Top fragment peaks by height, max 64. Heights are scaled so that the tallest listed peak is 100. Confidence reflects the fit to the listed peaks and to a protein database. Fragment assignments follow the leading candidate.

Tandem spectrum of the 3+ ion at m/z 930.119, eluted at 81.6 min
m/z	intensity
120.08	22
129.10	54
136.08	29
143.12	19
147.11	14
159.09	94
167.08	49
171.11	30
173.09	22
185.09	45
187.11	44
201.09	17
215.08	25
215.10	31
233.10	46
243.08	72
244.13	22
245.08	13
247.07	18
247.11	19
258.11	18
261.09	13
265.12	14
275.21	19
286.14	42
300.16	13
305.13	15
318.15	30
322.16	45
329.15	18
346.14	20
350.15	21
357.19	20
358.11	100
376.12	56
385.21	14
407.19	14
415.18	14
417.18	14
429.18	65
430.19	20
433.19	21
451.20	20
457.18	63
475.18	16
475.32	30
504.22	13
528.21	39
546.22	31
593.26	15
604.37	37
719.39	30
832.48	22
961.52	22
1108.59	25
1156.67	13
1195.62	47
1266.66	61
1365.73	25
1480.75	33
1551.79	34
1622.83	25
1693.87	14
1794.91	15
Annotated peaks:
358.11: b3-H2O
159.09: imm. W
243.08: b2-H2O
457.18: b4-H2O
1266.66: y11
376.12: b3
129.10: y1-H2O
1195.62: y10
233.10: a2
322.16: int. WY-CO
187.11: int. DV-CO
286.14: int. DVA
528.21: b5-H2O
604.37: y5
1551.79: y14
1480.75: y13
546.22: b5
215.10: int. DV
719.39: y6
171.11: int. VA
475.32: y4
136.08: imm. Y
1365.73: y12
1622.83: y15
1108.59: y9
832.48: y7
244.13: int. TAA
173.09: int. TA
961.52: y8
120.08: imm. F
350.15: int. WY
433.19: int. WYT-H2O
346.14: int. MDV
451.20: int. WYT
275.21: y2
247.11: int. YT-H2O
143.12: int. VA-CO
258.11: int. AAD
329.15: int. AAAD
247.07: int. MD
475.18: b4
1794.91: y17
1693.87: y16
265.12: int. YT
147.11: y1
407.19: int. YTAA
261.09: b2
245.08: int. DE
Match: EMDVAVWYTAAADVASFEIDESLKK (99%)
Modified residues: none
Calculated mass: 2787.3313 Da
Matched intensity: 80%
Bonds covered: 20 of 24
Protein match: KaiC-like domain-containing protein (TDE_1050, Q73NV2)
Observed mass: 2787.335 Da

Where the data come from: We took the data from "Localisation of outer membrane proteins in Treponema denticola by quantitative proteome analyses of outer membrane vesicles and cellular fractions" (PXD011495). The origin of the sample is Treponema denticola ATCC 35405. Experimental condition: strain: ATCC 35405. The peptides come from proteins digested with trypsin. Recorded with HCD fragmentation (instrument: Q Exactive).